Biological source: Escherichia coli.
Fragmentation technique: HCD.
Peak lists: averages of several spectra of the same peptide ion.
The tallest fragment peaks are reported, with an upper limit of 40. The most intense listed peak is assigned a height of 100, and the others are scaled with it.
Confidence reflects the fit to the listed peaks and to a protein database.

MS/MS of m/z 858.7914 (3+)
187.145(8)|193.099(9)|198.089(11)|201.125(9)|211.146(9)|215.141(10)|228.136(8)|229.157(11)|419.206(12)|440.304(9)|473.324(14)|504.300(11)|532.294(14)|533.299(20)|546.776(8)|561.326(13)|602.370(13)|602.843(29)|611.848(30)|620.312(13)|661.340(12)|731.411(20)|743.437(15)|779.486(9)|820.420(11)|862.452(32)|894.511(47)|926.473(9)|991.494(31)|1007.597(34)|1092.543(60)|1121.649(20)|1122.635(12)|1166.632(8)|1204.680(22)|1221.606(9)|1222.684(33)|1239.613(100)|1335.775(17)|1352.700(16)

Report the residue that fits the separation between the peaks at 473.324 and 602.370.
The spacing comes out at 129.046. That corresponds to glutamate (E), residue mass 129.043.

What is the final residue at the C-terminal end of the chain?
It is arginine (R).

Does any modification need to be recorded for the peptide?
The answer is no.

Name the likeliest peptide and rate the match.
VALRPLEDINTIFTEMEEGKIR (prob. 0.99)

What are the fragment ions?
TI-28 internal at 187.15 | PL internal at 211.15 | TI internal at 215.14 | IN internal at 228.14 | b4 at 440.30 | y4 at 473.32 | b9^2 at 504.30 | y9^2 at 546.78 | b10^2 at 561.33 | y5 at 602.37 | b11-18^2 at 602.84 | b11^2 at 611.85 | y10^2 at 620.31 | y6 at 731.41 | b7 at 779.49 | y7 at 862.45 | b8 at 894.51 | y8 at 991.49 | b9 at 1007.60 | y9 at 1092.54 | b10 at 1121.65 | b10 M+1 at 1122.64 | b11-18 at 1204.68 | y10-18 at 1221.61 | b11 at 1222.68 | y10 at 1239.61 | b12 at 1335.78 | y11 at 1352.70

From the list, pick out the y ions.
y4, y5, y6, y7, y8, y9, y10 and y11.

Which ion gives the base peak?
At m/z 1239.613 the ion is y10, which denotes the last 10 residues (FTEMEEGKIR), charge 1+.

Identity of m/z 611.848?
The signal at m/z 611.848 is annotated b11^2: the first 11 residues (VALRPLEDINT), charge 2+.

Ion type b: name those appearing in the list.
b4, b7, b8, b9, b10, b11 and b12.